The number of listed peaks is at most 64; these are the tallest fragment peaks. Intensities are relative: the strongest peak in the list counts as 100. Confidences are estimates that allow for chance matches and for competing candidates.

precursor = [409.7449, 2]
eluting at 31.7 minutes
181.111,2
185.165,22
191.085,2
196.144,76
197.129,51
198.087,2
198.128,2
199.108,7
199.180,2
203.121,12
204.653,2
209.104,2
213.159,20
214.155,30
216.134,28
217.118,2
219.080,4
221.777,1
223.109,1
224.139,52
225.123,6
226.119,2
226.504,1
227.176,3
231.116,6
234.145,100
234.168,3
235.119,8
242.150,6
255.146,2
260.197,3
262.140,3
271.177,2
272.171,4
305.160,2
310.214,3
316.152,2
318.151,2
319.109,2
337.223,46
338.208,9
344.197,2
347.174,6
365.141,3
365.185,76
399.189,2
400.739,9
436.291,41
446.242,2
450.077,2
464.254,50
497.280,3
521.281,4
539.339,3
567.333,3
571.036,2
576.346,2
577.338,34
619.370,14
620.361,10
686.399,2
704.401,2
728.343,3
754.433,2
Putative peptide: QIIVMSK, probability 0.99
Mods: none
Chemical formula: C36H67N9O10S
Theoretical neutral mass: 817.4732 Da
Bond coverage: 4 of 6
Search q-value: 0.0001
Order not fixed by the main ion series: Q1-I2, S6-K7
Explained peaks: 185.165 -> IV-CO internal; 191.085 -> MS-CO internal; 199.180 -> II-CO internal; 203.121 -> VM-CO internal; 213.159 -> IV internal; 214.155 -> a2; 216.134 -> y2-H2O; 217.118 -> y2-NH3; 219.080 -> MS internal; 224.139 -> b2-H2O; 225.123 -> b2-NH3; 227.176 -> II internal; 231.116 -> VM internal; 234.145 -> y2; 242.150 -> b2; 318.151 -> VMS internal; 337.223 -> b3-H2O; 338.208 -> b3-NH3; 344.197 -> IVM internal; 347.174 -> y3-H2O; 365.185 -> y3; 400.739 -> parent-H2O^2; 436.291 -> b4-H2O; 446.242 -> y4-H2O; 464.254 -> y4; 567.333 -> b5-H2O; 577.338 -> y5

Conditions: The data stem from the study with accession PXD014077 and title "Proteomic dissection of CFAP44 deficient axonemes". Sample from Leishmania mexicana MHOM/GT/2001/U1103. The sample: strain: MHOM/GT/2001/U1103 Cas9 T7; material: flagellar skeletons (axonemes) of promastigotes; genotype: parental (Cas9 T7); extract: detergent- and salt-insoluble flagellar skeleton fraction. The peptides result from digestion with trypsin. MS2 spectra: HCD, acquired on Q Exactive.